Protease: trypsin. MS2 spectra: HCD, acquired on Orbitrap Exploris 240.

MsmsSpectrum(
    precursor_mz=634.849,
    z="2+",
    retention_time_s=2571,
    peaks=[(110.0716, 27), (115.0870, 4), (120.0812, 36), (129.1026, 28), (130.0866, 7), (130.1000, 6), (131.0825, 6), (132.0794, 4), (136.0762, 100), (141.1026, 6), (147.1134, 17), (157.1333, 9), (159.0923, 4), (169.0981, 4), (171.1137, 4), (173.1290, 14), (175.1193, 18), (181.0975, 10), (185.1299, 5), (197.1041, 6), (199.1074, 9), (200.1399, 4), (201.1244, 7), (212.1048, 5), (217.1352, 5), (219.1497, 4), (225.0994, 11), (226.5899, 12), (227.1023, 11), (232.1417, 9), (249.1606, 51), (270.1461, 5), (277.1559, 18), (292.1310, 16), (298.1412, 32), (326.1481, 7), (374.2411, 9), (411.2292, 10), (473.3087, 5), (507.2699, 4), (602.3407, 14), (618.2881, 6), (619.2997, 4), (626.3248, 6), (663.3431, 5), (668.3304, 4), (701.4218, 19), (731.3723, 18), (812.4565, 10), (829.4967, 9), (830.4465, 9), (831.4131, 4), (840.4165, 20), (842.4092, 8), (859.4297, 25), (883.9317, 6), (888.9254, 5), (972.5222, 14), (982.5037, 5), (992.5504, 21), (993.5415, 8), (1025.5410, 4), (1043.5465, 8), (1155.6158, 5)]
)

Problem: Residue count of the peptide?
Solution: It contains 10 residues.

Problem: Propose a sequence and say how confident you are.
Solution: LYYQVEVNIK [0.99]

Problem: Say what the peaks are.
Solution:
129.10	y1-H2O
130.09	y1-NH3
136.08	imm. Y
147.11	y1
249.16	a2
277.16	b2
374.24	y3
473.31	y4
701.42	y6
812.46	y7-NH3
992.55	y8
1155.62	y9

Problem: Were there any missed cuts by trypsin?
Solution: Count: 0.